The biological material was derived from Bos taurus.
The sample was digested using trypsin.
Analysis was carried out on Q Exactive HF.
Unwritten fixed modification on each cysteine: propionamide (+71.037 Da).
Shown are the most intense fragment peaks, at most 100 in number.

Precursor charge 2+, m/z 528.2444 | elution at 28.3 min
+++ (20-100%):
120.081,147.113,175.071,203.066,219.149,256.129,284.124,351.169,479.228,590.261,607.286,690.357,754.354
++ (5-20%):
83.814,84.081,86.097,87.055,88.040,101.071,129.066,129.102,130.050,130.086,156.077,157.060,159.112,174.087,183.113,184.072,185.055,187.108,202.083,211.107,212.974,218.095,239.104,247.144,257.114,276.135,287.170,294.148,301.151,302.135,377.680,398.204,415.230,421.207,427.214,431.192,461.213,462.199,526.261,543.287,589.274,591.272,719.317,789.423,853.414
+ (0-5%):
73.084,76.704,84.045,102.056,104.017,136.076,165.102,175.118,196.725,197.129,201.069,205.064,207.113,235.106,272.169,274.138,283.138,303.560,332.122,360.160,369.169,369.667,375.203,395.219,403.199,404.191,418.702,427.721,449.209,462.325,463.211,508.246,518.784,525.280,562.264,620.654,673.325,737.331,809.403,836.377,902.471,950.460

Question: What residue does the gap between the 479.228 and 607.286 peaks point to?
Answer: The interval measures 128.058 and matches glutamine (Q), residue mass 128.059.

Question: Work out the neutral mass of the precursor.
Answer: 1054.474 Da, obtained as 2 × (m/z − 1.00728).

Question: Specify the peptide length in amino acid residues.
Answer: It contains 9 residues.

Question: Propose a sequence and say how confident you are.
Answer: N[Deamidated]SVFQQGM[Oxidation]K
Estimated probability: 0.99

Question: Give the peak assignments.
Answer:
147.113	y1
294.148	y2
351.169	y3
479.228	y4
607.286	y5
754.354	y6
377.680	y6(2+)
427.214	y7(2+)
203.066	b2
302.135	b3
129.102	y1-H2O
130.086	y1-NH3
276.135	y2-H2O
287.170	y3-CH4SO
415.230	y4-CH4SO
462.199	y4-NH3
543.287	y5-CH4SO
590.261	y5-NH3
690.357	y6-CH4SO
737.331	y6-NH3
369.169	y6-NH3(2+)
789.423	y7-CH4SO
395.219	y7-CH4SO(2+)
418.702	y7-NH3(2+)
185.055	b2-H2O
284.124	b3-H2O
431.192	b4-H2O
88.040	a1
175.071	a2
274.138	a3
159.112	SV-CO internal
187.108	SV internal
205.064	GM[Oxidation] internal
219.149	VF-CO internal
247.144	VF internal
375.203	VFQ internal
404.191	FQQ internal
461.213	FQQG internal
84.045	Q-NH3 immonium
84.081	K-NH3 immonium
101.071	Q immonium
120.081	F immonium

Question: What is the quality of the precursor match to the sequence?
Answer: Error -1.0 ppm vs. calculated m/z 528.2449.